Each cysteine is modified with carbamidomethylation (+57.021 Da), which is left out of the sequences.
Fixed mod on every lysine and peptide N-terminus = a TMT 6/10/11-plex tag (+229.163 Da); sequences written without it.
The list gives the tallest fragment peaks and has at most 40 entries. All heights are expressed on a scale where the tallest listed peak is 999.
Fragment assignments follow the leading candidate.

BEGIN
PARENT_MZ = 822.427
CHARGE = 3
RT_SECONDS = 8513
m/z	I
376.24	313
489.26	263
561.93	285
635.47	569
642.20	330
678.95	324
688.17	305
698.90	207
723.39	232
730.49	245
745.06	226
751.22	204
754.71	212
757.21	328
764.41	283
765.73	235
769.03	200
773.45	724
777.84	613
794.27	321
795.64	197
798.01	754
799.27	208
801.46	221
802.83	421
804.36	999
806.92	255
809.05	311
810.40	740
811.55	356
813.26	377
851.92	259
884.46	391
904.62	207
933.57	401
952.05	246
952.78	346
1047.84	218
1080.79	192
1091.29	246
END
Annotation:
642.20 → y6+
809.05 → y7+ +S(+79.97)
1091.29 → y10+ +PNA
810.40 → b6+
688.17 → b12++
635.47 → b11-H2O++
678.95 → b12-H2O++
952.05 → b17-H2O++
811.55 → b6+ M+1
Proposed peptides:
#1 LIPSAVATGTFSPNAS(+79.97)PGAEIR 0.50
Precursor neutral mass: 2464.259 Da

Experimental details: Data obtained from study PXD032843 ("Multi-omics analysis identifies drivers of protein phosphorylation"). Sample origin: Mus musculus. The sample: strain: Collaborative Cross strains (mixed in multiplex); material: liver; treatment: fasted 6 hours; extract: Fe-NTA phosphopeptide enrichment; multiplexed samples: male and female mice of 58 Collaborative Cross strains plus pooled reference. The peptides come from proteins digested with trypsin. Fragment ions were generated by CID. Fragment m/z values are accurate only to about 0.5.